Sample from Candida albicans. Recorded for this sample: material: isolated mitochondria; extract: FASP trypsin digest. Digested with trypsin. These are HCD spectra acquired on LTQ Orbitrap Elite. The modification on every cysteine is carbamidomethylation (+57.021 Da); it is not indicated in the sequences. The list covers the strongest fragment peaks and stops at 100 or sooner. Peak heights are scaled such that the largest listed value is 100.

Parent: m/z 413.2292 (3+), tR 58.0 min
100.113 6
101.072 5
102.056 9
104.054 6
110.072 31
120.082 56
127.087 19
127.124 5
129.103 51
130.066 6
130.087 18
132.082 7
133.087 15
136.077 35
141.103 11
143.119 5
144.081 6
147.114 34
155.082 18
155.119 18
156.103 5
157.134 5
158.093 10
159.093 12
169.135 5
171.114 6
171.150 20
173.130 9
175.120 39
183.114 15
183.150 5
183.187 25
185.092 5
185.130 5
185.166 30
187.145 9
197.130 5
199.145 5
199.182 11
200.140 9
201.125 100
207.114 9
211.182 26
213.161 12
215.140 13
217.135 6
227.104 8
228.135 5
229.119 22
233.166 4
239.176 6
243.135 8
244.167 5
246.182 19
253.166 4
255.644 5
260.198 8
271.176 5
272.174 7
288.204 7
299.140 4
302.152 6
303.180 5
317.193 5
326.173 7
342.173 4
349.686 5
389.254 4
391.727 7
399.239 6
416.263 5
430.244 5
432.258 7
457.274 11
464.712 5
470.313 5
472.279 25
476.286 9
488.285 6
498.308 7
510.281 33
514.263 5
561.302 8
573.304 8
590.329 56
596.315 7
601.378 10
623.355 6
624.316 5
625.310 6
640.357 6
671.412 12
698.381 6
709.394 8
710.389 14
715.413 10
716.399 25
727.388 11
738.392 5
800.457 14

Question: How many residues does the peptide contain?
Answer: Residue count: 11.

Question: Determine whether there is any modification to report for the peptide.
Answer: No.

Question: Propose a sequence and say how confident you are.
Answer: VVGPFIDPHTR
Confidence: secure, 99%
Alternative assignments: none

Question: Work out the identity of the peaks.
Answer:
- F immonium, 120.082
- y1, 175.120
- y4, 510.281
- H immonium, 110.072
- a2, 171.150
- b7-H2O, 710.389
- y1-NH3, 158.093
- y5, 625.310
- b2, 199.145
- y6, 738.392
- y4++, 255.644

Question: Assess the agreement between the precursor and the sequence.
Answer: Error +3.4 ppm vs. calculated m/z 413.2278.

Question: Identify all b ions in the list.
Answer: b2.